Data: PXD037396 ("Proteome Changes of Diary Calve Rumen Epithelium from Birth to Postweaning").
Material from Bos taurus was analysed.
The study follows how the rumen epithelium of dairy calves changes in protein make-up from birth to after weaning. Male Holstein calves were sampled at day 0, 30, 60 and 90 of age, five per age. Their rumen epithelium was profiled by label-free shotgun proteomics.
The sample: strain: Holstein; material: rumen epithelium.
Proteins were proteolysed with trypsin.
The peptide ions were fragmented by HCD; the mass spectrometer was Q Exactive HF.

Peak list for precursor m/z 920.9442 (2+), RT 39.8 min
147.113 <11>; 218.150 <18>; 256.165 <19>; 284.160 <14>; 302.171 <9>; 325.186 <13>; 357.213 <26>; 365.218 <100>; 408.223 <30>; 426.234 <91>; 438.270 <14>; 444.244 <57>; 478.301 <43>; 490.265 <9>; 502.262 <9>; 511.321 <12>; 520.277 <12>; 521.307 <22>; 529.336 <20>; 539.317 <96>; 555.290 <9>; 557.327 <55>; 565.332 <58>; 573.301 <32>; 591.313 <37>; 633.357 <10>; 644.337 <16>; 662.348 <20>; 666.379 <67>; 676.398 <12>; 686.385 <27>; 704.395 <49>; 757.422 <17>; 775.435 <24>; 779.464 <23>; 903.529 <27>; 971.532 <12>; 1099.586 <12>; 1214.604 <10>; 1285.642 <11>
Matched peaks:
971.532	y10
1099.586	y12 +GA
1214.604	y13 +D
1285.642	y14 +A
Call: YSYAAADGAGAVENLAAAR [0.60]